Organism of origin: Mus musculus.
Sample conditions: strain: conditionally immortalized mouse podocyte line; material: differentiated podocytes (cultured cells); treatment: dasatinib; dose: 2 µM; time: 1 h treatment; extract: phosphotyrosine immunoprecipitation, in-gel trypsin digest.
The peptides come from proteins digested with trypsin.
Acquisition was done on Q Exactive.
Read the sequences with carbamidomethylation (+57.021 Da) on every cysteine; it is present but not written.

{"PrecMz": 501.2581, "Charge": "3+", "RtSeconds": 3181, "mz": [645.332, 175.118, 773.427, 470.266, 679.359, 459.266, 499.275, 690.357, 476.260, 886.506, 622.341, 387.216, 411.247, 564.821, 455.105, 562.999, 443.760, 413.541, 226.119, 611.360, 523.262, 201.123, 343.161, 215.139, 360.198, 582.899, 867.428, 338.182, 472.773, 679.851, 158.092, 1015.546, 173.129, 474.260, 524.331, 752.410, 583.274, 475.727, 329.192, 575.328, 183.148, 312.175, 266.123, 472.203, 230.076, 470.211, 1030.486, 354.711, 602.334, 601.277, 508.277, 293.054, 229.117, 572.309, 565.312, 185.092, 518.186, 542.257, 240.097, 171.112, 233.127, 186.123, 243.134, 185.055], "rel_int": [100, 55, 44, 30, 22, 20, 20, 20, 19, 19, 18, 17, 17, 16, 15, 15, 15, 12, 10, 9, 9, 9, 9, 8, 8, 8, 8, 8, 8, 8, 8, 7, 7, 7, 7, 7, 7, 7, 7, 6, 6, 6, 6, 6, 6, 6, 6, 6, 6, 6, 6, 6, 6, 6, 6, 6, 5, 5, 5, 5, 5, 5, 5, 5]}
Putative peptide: GSNDLEIKGEGNIR (99%)
Modified residues: none
Chemical formula: C61H104N20O24
Calculated mass: 1500.7532 Da
Intensity explained: 55%
Bonds covered: 9 of 13
From protein: Collagen alpha-2(V) chain (Col5a2, Q3U962)
Protein positions: 1425-1438
Protein's organism: Mus musculus
Interpreted peaks: y6 at 645.332, y1 at 175.118, y7 at 773.427, y12++ at 679.359, y4 at 459.266, y9-H2O++ at 499.275, y8 at 886.506, y11++ at 622.341, y7++ at 387.216, y10++ at 564.821, y8++ at 443.760, internal DL-CO at 201.123, internal NDL at 343.161, internal LE-CO at 215.139, y1-NH3 at 158.092, y9 at 1015.546, internal NDLE at 472.203, internal ND at 230.076, y9++ at 508.277, internal DL at 229.117, b11-NH3++ at 542.257, internal KG at 186.123, internal LE at 243.134